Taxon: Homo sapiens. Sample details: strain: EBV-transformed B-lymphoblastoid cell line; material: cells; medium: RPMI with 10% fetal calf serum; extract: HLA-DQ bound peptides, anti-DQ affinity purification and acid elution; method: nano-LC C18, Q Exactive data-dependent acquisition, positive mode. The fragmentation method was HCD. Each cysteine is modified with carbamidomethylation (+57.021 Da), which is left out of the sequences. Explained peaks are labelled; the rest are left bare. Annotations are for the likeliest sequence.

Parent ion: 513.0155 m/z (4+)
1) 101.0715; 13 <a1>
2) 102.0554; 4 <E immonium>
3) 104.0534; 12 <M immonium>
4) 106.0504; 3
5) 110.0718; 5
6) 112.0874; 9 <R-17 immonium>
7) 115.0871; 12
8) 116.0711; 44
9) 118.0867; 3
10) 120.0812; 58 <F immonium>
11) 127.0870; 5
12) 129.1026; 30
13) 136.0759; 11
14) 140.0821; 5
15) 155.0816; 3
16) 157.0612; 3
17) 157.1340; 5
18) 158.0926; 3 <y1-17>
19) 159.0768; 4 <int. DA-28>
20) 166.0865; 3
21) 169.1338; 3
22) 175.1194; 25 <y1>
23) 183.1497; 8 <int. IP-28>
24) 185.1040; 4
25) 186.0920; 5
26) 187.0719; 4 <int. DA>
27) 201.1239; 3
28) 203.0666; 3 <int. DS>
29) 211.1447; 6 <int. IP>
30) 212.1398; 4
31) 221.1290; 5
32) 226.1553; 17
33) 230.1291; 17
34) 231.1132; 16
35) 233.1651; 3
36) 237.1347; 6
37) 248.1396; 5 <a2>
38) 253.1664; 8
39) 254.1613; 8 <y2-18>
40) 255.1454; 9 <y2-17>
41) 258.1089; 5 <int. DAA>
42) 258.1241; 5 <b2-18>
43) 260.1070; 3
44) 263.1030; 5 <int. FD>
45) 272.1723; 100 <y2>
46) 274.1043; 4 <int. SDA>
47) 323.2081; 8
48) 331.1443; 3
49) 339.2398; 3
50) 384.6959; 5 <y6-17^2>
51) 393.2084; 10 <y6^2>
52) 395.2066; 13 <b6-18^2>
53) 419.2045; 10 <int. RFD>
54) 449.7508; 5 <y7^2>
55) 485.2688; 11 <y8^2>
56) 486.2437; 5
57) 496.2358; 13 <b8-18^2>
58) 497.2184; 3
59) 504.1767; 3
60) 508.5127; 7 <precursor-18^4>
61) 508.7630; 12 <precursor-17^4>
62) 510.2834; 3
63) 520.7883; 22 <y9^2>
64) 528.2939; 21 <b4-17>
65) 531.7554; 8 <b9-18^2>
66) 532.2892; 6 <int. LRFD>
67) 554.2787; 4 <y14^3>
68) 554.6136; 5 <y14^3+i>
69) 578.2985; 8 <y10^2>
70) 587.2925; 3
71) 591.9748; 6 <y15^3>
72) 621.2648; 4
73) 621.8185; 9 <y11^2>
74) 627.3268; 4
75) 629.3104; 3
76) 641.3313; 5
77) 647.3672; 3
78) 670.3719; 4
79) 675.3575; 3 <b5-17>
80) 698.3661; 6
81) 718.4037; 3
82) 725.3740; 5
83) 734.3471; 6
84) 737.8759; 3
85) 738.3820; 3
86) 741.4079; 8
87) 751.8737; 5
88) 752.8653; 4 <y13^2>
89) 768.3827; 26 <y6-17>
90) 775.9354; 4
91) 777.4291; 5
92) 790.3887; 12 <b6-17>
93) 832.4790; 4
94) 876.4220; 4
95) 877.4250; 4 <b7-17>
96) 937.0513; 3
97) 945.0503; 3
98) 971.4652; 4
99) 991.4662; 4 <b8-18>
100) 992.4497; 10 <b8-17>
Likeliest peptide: QFLRFDSDAAIPRMEPR - firm, 99%
Modifications: none
Chemical formula: C90H141N27O26S
Calculated monoisotopic mass: 2048.0262 Da
Mass error: +3.3 ppm
Cleavages seen: 11 of 16
From protein: HLA class I histocompatibility antigen, alpha chain F (HLA-F, P30511)
Protein positions: 53-69
Precursor neutral mass: 2048.033 Da
Stretches of unproven order: Q1-F2, F5-D6, P12-E15